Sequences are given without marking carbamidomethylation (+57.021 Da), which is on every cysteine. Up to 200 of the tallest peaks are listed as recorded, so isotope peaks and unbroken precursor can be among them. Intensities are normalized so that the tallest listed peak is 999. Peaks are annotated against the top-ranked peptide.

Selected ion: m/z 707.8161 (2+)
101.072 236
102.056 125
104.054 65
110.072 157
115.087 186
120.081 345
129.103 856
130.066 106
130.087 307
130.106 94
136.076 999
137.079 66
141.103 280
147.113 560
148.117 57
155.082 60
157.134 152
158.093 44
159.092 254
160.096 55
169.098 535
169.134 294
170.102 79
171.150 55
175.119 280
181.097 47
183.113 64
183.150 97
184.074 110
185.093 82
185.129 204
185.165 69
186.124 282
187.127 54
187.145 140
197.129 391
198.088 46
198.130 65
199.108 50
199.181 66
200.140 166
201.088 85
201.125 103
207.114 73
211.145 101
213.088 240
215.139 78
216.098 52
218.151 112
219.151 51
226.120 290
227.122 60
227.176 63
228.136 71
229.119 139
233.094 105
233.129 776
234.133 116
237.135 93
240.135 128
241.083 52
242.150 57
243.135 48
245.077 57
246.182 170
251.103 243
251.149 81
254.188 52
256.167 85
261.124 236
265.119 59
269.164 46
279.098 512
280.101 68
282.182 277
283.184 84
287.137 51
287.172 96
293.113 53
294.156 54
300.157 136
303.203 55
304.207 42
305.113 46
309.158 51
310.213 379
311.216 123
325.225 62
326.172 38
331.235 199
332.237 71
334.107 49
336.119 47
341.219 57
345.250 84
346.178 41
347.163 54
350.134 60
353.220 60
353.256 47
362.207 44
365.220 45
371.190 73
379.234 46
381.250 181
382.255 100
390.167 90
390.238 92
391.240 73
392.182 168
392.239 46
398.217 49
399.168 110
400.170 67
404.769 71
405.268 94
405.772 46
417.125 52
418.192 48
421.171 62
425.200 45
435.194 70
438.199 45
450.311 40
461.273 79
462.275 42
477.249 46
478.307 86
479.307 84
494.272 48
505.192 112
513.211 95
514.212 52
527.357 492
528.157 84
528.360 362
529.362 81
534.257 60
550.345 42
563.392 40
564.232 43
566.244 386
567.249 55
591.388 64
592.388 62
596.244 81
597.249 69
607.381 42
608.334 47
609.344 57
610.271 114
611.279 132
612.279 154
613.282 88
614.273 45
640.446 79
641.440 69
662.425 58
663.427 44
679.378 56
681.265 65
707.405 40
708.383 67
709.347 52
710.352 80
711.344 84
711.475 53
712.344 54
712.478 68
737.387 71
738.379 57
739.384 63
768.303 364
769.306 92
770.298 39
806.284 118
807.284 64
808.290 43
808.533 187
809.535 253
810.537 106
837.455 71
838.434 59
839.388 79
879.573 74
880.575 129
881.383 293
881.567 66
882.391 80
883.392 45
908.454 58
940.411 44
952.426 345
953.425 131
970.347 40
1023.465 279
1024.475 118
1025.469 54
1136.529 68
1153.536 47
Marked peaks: 175.119 = y(1); 566.244 = y(4); 681.265 = y(5); 768.303 = y(6); 881.383 = y(7); 952.426 = y(8); 1023.465 = y(9); 1136.529 = y(10); 279.098 = b(2); 392.182 = b(3); 534.257 = b(5); 158.093 = y(1)-NH3; 287.137 = y(2)-NH3; 251.103 = a(2); 256.167 = internal-LAA; 300.157 = internal-DLA; 334.107 = internal-SDM; 371.190 = internal-DLAA; 102.056 = imm E; 104.054 = imm M; 136.076 = imm Y; 137.079 = imm Y M+1; 280.101 = b(2) M+1; 567.249 = y(4) M+1; 769.306 = y(6) M+1; 882.391 = y(7) M+1; 883.392 = y(7) M+2; 953.425 = y(8) M+1; 1024.475 = y(9) M+1
Interpretation: YDLAAISDMMER (confidence 0.90)
Mods: none; Molecular formula: C59H95N15O21S2; Intensity explained: 22%; Bond coverage: 8 of 11; From protein: ATP-dependent Clp protease proteolytic subunit (NCU04578, Q1K659); Protein positions: 206-217; Measured neutral mass: 1413.618 Da

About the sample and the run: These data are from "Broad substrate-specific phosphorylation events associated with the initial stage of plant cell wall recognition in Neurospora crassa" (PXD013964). The sample is from Neurospora crassa. The sample: strain: FGSC 2489; genotype: wild type; medium: Vogel's salts, pre-grown on 2% sucrose; treatment: D-xylose; dose: 2 mM; time: 2 minute. The sample was digested using trypsin. The instrument was Q Exactive.